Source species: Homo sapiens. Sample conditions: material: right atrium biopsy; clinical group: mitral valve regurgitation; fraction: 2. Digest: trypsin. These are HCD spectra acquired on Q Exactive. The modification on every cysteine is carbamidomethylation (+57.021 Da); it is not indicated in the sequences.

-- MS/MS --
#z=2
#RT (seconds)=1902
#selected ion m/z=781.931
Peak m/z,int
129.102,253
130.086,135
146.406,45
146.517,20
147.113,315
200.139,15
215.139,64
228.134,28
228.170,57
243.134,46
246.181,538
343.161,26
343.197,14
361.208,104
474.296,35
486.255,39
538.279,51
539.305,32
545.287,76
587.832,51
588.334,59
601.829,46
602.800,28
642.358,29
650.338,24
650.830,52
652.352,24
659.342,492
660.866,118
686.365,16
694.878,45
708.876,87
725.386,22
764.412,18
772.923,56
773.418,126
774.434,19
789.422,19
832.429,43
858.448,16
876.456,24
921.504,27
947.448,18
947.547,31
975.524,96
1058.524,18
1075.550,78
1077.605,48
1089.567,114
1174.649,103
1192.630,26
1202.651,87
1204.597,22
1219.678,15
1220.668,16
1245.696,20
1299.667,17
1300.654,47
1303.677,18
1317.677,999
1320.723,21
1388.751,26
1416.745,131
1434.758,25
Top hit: LEKDRFSVNLDVK (confidence 0.99)
Modified residues: none
Molecular formula: C69H115N19O22
Calculated monoisotopic mass: 1561.8464 Da
Matched intensity: 89%
Backbone bonds with an ion: 12 of 12
Species: Homo sapiens
Annotated peaks:
129.102  y1-H2O
130.086  y1-NH3
147.113  y1
200.139  int. NL-CO
215.139  a2
228.134  int. NL
228.170  y2-H2O
243.134  b2
246.181  y2
343.161  int. NLD
343.197  y3-H2O
361.208  y3
474.296  y4
486.255  b4
539.305  y9 2+
545.287  b9 2+
588.334  y5
601.829  b10 2+
642.358  b5
650.338  b11-H2O 2+
650.830  b11-NH3 2+
652.352  y11-NH3 2+
659.342  b11 2+
660.866  y11 2+
708.876  b12 2+
725.386  y12 2+
772.923  precursor-H2O 2+
773.418  precursor-NH3 2+
774.434  y7
789.422  b6
858.448  b7-H2O
876.456  b7
921.504  y8
975.524  b8
1077.605  y9
1089.567  b9
1174.649  a10
1192.630  y10
1202.651  b10
1299.667  b11-H2O
1300.654  b11-NH3
1317.677  b11
1320.723  y11
1388.751  a12
1416.745  b12